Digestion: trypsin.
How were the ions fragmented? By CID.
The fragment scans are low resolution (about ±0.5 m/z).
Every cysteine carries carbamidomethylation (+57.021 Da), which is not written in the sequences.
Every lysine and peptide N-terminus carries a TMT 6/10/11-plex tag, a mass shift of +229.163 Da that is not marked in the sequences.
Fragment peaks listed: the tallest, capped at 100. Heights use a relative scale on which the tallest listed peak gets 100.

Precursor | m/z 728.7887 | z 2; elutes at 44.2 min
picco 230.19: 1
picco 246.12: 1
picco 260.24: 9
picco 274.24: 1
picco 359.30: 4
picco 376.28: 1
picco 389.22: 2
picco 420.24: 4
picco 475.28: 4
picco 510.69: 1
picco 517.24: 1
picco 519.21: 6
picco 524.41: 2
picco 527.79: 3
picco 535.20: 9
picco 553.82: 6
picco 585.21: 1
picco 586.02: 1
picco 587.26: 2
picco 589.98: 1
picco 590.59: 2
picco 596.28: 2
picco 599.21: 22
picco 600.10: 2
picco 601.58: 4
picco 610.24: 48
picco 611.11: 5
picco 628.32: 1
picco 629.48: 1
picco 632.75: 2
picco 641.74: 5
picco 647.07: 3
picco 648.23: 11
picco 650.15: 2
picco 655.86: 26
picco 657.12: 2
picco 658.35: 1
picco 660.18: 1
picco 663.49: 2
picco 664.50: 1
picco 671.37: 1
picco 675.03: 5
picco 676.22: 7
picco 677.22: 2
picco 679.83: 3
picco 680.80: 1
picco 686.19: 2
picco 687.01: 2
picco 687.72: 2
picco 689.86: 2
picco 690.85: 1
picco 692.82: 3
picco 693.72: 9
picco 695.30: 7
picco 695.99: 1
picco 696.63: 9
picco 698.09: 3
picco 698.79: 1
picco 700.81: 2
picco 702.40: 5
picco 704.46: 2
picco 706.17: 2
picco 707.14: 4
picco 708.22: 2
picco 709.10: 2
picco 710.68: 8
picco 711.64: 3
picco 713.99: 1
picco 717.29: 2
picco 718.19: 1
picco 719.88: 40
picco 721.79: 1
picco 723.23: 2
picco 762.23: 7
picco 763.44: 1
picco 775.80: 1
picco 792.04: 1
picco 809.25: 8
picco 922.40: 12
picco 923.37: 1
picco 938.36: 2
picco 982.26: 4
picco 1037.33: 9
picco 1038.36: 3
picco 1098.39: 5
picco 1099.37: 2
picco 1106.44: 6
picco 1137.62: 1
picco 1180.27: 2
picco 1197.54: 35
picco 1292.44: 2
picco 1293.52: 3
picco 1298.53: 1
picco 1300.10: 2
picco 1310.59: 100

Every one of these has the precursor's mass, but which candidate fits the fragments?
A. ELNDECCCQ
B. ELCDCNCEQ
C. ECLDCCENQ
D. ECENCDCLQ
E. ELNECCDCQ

D fits best. In terms of matched b and y ions, the counts are 4 for A, 5 for B, 7 for C, 15 for D and 4 for E.

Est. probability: 99%
Interpreted peaks: {"260.24": "y2", "420.24": "y3", "535.20": "y4", "695.30": "y5", "809.25": "y6", "938.36": "y7", "1098.39": "y8", "359.30": "b1", "519.21": "b2", "648.23": "b3", "762.23": "b4", "922.40": "b5", "1037.33": "b6", "1197.54": "b7", "1310.59": "b8", "1180.27": "b7-NH3", "1292.44": "b8-H2O", "1293.52": "b8-NH3", "719.88": "precursor-H2O^2+", "923.37": "b5 M+1", "1038.36": "b6 M+1", "1099.37": "y8 M+1"}